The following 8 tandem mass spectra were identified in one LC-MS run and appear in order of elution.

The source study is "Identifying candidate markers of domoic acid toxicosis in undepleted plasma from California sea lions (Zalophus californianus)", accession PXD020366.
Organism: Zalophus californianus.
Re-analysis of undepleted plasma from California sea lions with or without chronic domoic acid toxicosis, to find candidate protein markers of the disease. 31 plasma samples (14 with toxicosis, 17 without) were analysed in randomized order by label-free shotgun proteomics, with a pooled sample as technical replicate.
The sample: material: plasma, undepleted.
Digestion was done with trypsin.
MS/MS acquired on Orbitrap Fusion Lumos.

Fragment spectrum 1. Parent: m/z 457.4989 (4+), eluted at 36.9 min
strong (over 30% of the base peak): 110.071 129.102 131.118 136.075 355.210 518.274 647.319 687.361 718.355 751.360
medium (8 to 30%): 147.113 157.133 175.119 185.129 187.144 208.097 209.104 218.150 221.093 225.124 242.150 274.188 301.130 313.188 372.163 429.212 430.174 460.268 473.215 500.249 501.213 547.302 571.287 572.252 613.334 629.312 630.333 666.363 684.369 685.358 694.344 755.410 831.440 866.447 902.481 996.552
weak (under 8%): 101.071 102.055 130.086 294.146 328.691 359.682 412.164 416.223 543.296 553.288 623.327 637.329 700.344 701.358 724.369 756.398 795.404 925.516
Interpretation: LQALKEGGGAALAEYHAK, probability 99%
PTMs: none | Explained intensity: 59% | Observed mass: 1825.966 Da | Residues the ladder does not order: L1-Q2, K5-A10
Assigned peaks:
y1: 147.11
y2: 218.15
y3: 355.21
y4: 518.27
y5: 647.32
y6: 718.36
y6(2+): 359.68
y7: 831.44
y7(2+): 416.22
y8: 902.48
y14(2+): 701.36
b2: 242.15
b3: 313.19
b10: 925.52
b11: 996.55
y1-H2O: 129.10
y1-NH3: 130.09
y5-H2O: 629.31
y6-H2O: 700.34
b2-NH3: 225.12
internal AL-CO: 157.13
internal AL: 185.13
internal HA: 209.10
internal YH: 301.13
internal EYH-H2O: 412.16
internal EYH: 430.17
internal AEYH: 501.21
imm Q: 101.07
imm E: 102.06
imm H: 110.07
imm Y: 136.08

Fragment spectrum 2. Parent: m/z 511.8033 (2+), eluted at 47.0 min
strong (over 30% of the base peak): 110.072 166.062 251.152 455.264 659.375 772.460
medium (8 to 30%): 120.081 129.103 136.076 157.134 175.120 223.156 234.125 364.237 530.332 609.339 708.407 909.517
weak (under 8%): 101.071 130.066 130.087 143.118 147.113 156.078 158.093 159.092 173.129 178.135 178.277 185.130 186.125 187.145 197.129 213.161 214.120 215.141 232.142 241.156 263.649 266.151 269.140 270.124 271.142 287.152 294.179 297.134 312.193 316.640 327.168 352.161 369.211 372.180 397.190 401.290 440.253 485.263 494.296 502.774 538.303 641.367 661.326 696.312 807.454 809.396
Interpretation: IHLEELIR, probability 99%
PTMs: none | Explained intensity: 55% | Observed mass: 1021.592 Da | Residues the ladder does not order: none
Assigned peaks:
y1: 175.12
y3: 401.29
y4: 530.33
y5: 659.38
y6: 772.46
y7: 909.52
y7(2+): 455.26
b2: 251.15
b3: 364.24
y1-NH3: 158.09
y5-H2O: 641.37
a2: 223.16
internal LEE: 372.18
internal LEEL: 485.26
imm H: 110.07

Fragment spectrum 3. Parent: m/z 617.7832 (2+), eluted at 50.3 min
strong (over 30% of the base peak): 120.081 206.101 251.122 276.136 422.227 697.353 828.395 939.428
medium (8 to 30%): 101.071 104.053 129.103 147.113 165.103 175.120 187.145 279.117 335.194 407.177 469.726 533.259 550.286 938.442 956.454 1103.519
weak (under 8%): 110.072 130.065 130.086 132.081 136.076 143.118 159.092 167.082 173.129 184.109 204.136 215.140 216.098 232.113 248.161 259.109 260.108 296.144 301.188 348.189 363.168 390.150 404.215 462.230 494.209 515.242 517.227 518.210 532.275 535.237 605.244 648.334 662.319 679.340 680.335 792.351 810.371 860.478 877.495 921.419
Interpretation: MFQMFQSSTK, probability 99%
PTMs: none | Explained intensity: 79% | Observed mass: 1233.552 Da | Residues the ladder does not order: none
Assigned peaks:
y1: 147.11
y2: 248.16
y3: 335.19
y4: 422.23
y5: 550.29
y6: 697.35
y7: 828.40
y8: 956.45
y9: 1103.52
b2: 279.12
b3: 407.18
y1-H2O: 129.10
y1-NH3: 130.09
y4-H2O: 404.22
y5-H2O: 532.28
y5-NH3: 533.26
y6-H2O: 679.34
y6-NH3: 680.34
y8-H2O: 938.44
y8-NH3: 939.43
y8-H2O(2+): 469.73
b3-NH3: 390.15
a2: 251.12
internal QS: 216.10
internal QM-CO: 232.11
internal QM: 260.11
internal FQ: 276.14
internal FQS: 363.17
internal MFQS: 494.21
internal QMFQ: 535.24
imm Q: 101.07
imm M: 104.05
imm F: 120.08

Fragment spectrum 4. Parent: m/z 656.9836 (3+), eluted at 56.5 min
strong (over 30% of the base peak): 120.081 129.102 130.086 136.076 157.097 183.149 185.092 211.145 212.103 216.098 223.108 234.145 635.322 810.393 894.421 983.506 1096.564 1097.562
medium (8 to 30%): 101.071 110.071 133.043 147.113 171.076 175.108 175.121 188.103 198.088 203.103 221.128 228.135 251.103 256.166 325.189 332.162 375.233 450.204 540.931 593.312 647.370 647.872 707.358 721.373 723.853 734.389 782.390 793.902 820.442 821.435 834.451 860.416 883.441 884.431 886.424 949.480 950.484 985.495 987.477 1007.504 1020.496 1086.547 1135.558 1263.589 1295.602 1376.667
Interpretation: TTFPNLC(cam)QLC(cam)VGKGMDK, probability 99%
PTMs: carbamidomethylation on C7 and carbamidomethylation on C10 | Explained intensity: 38% | Observed mass: 1967.929 Da | Residues the ladder does not order: P4-L6, G12-K13, G14-D16
Assigned peaks:
y1: 147.11
y4: 450.20
y6: 635.32
y7: 734.39
y8: 894.42
y9: 1007.50
y10: 1135.56
y11: 1295.60
y14(2+): 810.39
b2: 203.10
y1-H2O: 129.10
y1-NH3: 130.09
b2-H2O: 185.09
b3-H2O: 332.16
a2: 175.11
internal PNL: 325.19
imm Q: 101.07
imm F: 120.08
imm C(cam): 133.04

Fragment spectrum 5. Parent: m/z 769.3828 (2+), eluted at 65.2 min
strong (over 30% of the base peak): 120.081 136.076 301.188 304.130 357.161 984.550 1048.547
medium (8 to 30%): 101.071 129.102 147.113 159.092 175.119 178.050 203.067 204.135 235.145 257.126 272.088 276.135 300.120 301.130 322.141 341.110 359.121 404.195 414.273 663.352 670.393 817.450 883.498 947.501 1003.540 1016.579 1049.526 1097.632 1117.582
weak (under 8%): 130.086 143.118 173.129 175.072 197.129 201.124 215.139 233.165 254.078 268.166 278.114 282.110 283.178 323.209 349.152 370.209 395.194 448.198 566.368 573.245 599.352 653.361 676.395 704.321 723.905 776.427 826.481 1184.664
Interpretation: DSSSLTGNIM(ox)ELVR, probability 90%
PTMs: oxidation on M10 | Explained intensity: 25% | Observed mass: 1536.751 Da | Residues the ladder does not order: D1-S2, S3-L5, G7-N8, M10-V13
Assigned peaks:
y1: 175.12
y5: 663.35
y6: 776.43
y8: 947.50
y9: 1048.55
b2: 203.07
y5-CH4SO: 599.35
y7-CH4SO: 826.48
y8-CH4SO: 883.50
y9-CH4SO: 984.55
y10-CH4SO: 1097.63
y11-CH4SO: 1184.66
b3-H2O: 272.09
b4-H2O: 359.12
a2: 175.07

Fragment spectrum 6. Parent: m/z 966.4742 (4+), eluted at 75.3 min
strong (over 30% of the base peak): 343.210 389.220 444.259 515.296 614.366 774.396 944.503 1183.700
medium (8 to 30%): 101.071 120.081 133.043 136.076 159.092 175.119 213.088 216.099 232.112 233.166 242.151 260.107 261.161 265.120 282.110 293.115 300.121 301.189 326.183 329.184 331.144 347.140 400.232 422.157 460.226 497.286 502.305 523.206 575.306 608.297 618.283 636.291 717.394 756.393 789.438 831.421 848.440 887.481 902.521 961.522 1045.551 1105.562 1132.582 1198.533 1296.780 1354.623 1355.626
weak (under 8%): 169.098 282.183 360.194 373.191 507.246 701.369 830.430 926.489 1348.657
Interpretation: FLQLSQMLPDSLTTWEMHGVSLSESTGLC(cam)VATPAR, probability 99%
PTMs: carbamidomethylation on C29 | Explained intensity: 73% | Observed mass: 3861.868 Da | Residues the ladder does not order: F1-L2, S5-Q6, P9-L22, S23-E24, P33-A34
Assigned peaks:
y1: 175.12
y3: 343.21
y4: 444.26
y5: 515.30
y6: 614.37
y7: 774.40
y8: 887.48
y9: 944.50
y10: 1045.55
y11: 1132.58
y13: 1348.66
b2: 261.16
b3: 389.22
b4: 502.31
b6: 717.39
b7: 848.44
b8: 961.52
y3-NH3: 326.18
y5-H2O: 497.29
y9-H2O: 926.49
b7-H2O: 830.43
a2: 233.17
internal PA: 169.10
internal PD: 213.09
internal SQ: 216.10
internal QM-CO: 232.11
internal LQ: 242.15
internal QM: 260.11
internal PDS-H2O: 282.11
internal PDS: 300.12
internal QLS: 329.18
internal GLC(cam): 331.14
internal SQM: 347.14
internal QML: 373.19
internal LSQM: 460.23
imm Q: 101.07
imm F: 120.08
imm C(cam): 133.04
imm W: 159.09

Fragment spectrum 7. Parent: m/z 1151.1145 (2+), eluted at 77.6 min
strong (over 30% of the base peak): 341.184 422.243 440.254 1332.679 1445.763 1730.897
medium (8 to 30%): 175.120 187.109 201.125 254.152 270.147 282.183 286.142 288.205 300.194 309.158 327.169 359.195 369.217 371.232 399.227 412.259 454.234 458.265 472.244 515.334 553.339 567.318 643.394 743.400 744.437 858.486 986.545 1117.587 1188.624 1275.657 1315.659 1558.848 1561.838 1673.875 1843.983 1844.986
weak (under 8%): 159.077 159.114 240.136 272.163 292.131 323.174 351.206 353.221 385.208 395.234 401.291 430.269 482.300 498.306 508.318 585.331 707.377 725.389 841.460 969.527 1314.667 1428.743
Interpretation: ASISVLGDILGSAMQNTQNLLR, probability 99%
PTMs: none | Explained intensity: 80% | Observed mass: 2300.214 Da | Residues the ladder does not order: A1-S2
Assigned peaks:
y1: 175.12
y2: 288.21
y3: 401.29
y4: 515.33
y5: 643.39
y6: 744.44
y7: 858.49
y8: 986.55
y9: 1117.59
y10: 1188.62
y11: 1275.66
y12: 1332.68
y13: 1445.76
y14: 1558.85
y15: 1673.88
y16: 1730.90
y17: 1843.98
b2: 159.08
b3: 272.16
b4: 359.20
b5: 458.27
b8: 743.40
y4-NH3: 498.31
y7-NH3: 841.46
y8-NH3: 969.53
y12-H2O: 1314.67
y12-NH3: 1315.66
y13-NH3: 1428.74
b3-H2O: 254.15
b4-H2O: 341.18
b5-H2O: 440.25
b6-H2O: 553.34
b8-H2O: 725.39
a5: 430.27
internal SV-CO: 159.11
internal SV: 187.11
internal SI: 201.13
internal ISV-H2O: 282.18
internal LGD: 286.14
internal ISV: 300.19
internal ILGS: 371.23
internal VLGD: 385.21
internal LGDI: 399.23
y17+i: 1844.99

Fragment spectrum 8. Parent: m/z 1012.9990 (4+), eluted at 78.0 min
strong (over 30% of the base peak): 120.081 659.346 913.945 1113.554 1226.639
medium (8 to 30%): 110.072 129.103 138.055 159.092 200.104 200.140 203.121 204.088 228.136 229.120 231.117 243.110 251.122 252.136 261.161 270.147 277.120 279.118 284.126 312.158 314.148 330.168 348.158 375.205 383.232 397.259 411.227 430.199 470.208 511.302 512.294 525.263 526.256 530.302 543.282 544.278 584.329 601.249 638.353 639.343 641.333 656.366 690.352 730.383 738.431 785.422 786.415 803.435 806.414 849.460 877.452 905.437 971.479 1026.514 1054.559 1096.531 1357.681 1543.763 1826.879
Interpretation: IDTVNLFPATLFEAFMVAQNPGEWMLSC(cam)QNLNHLK, probability 90%
PTMs: carbamidomethylation on C28 | Explained intensity: 85% | Observed mass: 4047.967 Da | Residues the ladder does not order: I1-D2, V4-N5, P8-N20, P21-E23, C28-Q29, N30-L31, H33-K35
Assigned peaks:
y3: 397.26
y4: 511.30
y6: 738.43
y8: 1026.51
y9: 1113.55
y10: 1226.64
y11: 1357.68
y12: 1543.76
y15: 1826.88
y15(2+): 913.95
b2: 229.12
b3: 330.17
b5: 543.28
b6: 656.37
b7: 803.44
y1-H2O: 129.10
y7-NH3: 849.46
y9-NH3: 1096.53
y15-NH3(2+): 905.44
b3-H2O: 312.16
b4-H2O: 411.23
b5-NH3: 526.26
b6-H2O: 638.35
b6-NH3: 639.34
b7-H2O: 785.42
b7-NH3: 786.42
b10-H2O: 1054.56
internal AQ: 200.10
internal NL-CO: 200.14
internal MV-CO: 203.12
internal NL: 228.14
internal MV: 231.12
internal QN: 243.11
internal FM-CO: 251.12
internal PAT-H2O: 252.14
internal LF: 261.16
internal PAT: 270.15
internal FE: 277.12
internal FM: 279.12
internal PGE: 284.13
internal AQN: 314.15
internal FEA: 348.16
internal NLF: 375.21
internal PATL: 383.23
internal DTVN: 430.20
internal PGEW: 470.21
internal PATLF: 530.30
internal PGEWM: 601.25
internal PATLFE: 659.35
imm H: 110.07
imm F: 120.08
imm W: 159.09